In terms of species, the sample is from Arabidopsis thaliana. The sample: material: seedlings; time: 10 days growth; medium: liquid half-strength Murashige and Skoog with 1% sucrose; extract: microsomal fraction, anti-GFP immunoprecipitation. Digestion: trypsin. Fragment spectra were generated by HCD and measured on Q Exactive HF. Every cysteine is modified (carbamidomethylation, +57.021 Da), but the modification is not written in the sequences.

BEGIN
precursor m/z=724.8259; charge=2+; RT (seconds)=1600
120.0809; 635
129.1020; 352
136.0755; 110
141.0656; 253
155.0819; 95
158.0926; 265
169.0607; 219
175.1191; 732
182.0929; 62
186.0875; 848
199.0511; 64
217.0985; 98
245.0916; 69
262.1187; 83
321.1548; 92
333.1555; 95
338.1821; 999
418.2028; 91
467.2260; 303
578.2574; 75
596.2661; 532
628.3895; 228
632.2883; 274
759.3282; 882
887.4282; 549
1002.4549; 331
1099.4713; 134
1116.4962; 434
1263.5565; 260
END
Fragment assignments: y_1+ 175.1191, y_2+ 338.1821, y_3+ 467.2260, y_4+ 596.2661, y_5+ 759.3282, y_6+ 887.4282, y_7+ 1002.4549, y_8+ 1116.4962, y_9+ 1263.5565, y_9++ 632.2883, b_2+ 186.0875, b_3+ 333.1555, y_2-NH3+ 321.1548, y_4-H2O+ 578.2574, y_8-NH3+ 1099.4713, b_2-NH3+ 169.0607, a_2+ 158.0926, int. NF 262.1187, Imm-F 120.0809, Imm-Y 136.0755
Assignment: ANFNDKYEEYR 99%
Modifications: none
Precursor error: +0.3 ppm
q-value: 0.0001
Neutral mass: 1447.637 Da